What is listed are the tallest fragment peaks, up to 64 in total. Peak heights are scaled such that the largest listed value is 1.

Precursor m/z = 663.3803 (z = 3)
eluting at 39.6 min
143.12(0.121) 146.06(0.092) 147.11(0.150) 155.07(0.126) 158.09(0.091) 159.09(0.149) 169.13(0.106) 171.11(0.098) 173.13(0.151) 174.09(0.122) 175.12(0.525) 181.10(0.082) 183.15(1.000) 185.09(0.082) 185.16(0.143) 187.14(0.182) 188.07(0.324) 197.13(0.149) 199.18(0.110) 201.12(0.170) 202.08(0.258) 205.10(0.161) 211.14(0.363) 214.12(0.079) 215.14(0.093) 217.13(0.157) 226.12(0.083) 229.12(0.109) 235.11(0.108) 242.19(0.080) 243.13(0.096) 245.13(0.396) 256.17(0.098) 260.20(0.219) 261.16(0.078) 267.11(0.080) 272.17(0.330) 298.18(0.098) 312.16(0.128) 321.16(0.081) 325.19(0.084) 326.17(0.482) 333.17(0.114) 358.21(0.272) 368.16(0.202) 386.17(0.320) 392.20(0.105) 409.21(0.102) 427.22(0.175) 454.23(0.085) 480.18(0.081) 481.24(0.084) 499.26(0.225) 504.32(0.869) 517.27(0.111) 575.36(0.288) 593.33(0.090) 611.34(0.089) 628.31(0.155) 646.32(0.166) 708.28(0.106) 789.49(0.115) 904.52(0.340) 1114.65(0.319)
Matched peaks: 147.11 = y1 +K, 260.20 = y2 +I, 504.32 = y4 +PF, 575.36 = y5 +A, 789.49 = y7 +TL, 904.52 = y8 +D, 1114.65 = y10 +PI, 202.08 = b2 +NS, 517.27 = b5 +TTI, 242.19 = y2-H2O, 386.17 = b4-H2O, 499.26 = b5-H2O, 646.32 = b6-H2O, 174.09 = a2, 326.17 = internal PID, 358.21 = internal IFP, 427.22 = internal PIDT, 611.34 = internal PIDTLA
Best match: NSTTIFPIPIDTLAPFIK, 0.99
Error: +8.1 ppm
Bonds covered: 9 of 17
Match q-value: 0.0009
From protein: Protein QmcA (NITMOv2_0375, A0A0K2G754)
Precursor neutral mass: 1987.119 Da
Residues the ladder does not order: N1-S2, T3-I5, F6-I8, P9-I10, T12-L13, P15-F16

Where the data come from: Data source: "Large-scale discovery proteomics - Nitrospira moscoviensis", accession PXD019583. Organism: Nitrospira moscoviensis. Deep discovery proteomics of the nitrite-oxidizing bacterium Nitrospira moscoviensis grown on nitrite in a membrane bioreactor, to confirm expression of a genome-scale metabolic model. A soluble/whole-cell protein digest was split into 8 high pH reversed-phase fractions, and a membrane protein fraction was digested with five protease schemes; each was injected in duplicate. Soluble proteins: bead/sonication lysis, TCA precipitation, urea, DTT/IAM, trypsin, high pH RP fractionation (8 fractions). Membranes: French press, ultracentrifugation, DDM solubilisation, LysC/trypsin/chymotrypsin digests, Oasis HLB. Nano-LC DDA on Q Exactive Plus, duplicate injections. Recorded for this sample: strain: M-1; genome: NZ_CP011801.1; material: cells; medium: NOB mineral salts medium with nitrite; setting: membrane bioreactor, steady state; extract: membrane protein fraction (DDM solubilised). Digestion: trypsin.